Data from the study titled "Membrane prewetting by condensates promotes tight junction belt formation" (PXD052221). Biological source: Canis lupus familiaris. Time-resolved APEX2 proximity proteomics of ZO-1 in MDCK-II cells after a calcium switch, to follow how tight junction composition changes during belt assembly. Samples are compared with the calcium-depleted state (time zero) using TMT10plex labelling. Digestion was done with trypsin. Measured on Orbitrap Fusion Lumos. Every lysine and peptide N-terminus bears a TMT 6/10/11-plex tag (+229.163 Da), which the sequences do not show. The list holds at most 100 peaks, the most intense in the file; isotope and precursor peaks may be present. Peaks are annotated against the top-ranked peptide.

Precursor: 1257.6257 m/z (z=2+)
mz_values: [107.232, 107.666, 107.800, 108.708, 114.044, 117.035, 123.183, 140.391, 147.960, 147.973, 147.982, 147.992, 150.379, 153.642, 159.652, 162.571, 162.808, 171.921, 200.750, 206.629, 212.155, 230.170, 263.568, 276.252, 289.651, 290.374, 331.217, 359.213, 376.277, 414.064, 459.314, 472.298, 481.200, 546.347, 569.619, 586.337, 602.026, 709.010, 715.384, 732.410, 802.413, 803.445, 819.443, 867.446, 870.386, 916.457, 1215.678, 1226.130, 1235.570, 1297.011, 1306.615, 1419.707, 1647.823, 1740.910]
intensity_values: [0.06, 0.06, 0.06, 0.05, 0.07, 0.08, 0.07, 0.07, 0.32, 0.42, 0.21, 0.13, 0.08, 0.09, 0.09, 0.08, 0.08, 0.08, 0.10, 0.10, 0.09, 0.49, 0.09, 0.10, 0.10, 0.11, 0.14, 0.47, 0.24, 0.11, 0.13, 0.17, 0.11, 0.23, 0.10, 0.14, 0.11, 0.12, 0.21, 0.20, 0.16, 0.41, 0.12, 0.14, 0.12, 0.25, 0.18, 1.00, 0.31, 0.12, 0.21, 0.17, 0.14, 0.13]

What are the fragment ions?
230.17 cleaved tag, 331.22 a1, 359.21 b1, 376.28 y1, 459.31 y2-CH4SO, 472.30 b2, 546.35 y3-CH4SO, 586.34 b4, 715.38 b5, 732.41 y5-CH4SO, 802.41 b6, 803.45 y6-CH4SO, 867.45 y6, 916.46 b7, 1215.68 y10-CH4SO, 1235.57 b10, 1306.62 b11, 1419.71 b12, 1647.82 b14

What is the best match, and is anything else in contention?
ELGGESNFGDALLDAGESM[+15.9949]K
Confidence: very strong, 99%

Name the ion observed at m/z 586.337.
The signal at m/z 586.337 corresponds to b4, namely the first 4 residues (ELGG), charge 1+.

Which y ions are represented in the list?
y1 and y6.

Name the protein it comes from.
Endophilin-A2 (SH3GL1, A0A8C0QCV5), residues 103 to 122 (not unique: other genes encoding it, 1).

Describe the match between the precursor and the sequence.
Error in ppm: +0.3 (calculated m/z 1257.6253).